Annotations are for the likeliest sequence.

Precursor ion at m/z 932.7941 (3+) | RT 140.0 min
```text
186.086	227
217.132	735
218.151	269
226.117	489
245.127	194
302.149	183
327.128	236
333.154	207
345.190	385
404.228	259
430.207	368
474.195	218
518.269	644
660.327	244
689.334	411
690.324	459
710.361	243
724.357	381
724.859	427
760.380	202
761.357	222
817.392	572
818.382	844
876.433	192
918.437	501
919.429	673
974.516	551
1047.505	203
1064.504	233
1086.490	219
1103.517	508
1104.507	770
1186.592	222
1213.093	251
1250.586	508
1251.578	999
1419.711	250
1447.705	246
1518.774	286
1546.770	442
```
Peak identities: 218.151 y2 +AK, 404.228 y3 +W, 518.269 y4 +N, 689.334 y6 +GN, 817.392 y8 +GA, 918.437 y9 +T, 1103.517 y11 +GQ, 1250.586 y12 +F, 226.117 b3 +AGP, 430.207 b5 +FG, 974.516 b9, 1186.592 b11 +PD, 1447.705 b13 +NF, 724.357 b13++, 1546.770 b14 +V, 1086.490 y11-NH3, 1419.711 a13, 1518.774 a14, 186.086 int(GQ), 217.132 int(PF-CO), 245.127 int(PF), 302.149 int(GPF), 327.128 int(PDN), 333.154 int(FGQ), 474.195 int(PDNF), 724.859 b13++ isotope
Best candidate: AGPFGQLFRPDNFVFGQTGAGNNWAK [99%]
Modified residues: none
Theoretical neutral mass: 2795.3568 Da
Precursor mass error: +1.3 ppm
Precursor neutral mass: 2795.360 Da
Order not shown by the fragments: A1-P3, F4-G5, Q6-R9, P10-D11, N12-F13, G16-Q17, G19-A20, G21-N22, A25-K26

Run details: The peptides result from digestion with trypsin. Spectra from Q Exactive.